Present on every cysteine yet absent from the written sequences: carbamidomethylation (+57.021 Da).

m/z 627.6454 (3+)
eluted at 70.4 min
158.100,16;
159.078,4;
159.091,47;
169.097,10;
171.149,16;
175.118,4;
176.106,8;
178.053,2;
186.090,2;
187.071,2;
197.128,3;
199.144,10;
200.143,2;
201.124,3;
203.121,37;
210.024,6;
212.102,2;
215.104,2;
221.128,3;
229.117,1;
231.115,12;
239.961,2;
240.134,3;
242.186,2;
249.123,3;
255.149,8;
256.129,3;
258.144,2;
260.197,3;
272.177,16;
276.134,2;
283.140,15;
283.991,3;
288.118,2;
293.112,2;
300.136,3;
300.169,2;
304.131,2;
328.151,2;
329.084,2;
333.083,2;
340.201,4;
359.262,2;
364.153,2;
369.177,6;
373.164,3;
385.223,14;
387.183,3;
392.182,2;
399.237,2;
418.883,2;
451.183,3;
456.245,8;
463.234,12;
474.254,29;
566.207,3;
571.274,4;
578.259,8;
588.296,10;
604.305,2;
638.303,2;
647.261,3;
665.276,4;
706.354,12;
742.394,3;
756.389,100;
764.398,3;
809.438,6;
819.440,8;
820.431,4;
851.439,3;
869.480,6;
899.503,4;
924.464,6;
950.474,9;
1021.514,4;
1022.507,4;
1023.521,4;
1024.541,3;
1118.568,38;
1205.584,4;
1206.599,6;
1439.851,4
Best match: GAFTGEISPAMIKDCGVK, 99%
Modified residues: only the fixed ones
Monoisotopic mass: 1879.9172 Da
Precursor mass error: -1.5 ppm
Backbone bonds with an ion: 8 of 17
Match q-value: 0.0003
Precursor neutral mass: 1879.914 Da
Peak labels: 463.23 -> y4 | 578.26 -> y5 | 706.35 -> y6 | 819.44 -> y7 | 950.47 -> y8 | 1021.51 -> y9 | 1118.57 -> y10 | 276.13 -> b3

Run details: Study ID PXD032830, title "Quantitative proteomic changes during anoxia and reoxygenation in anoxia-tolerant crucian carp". Sample conditions: organism: Carassius carassius. Protease: trypsin. Instrument | Q Exactive.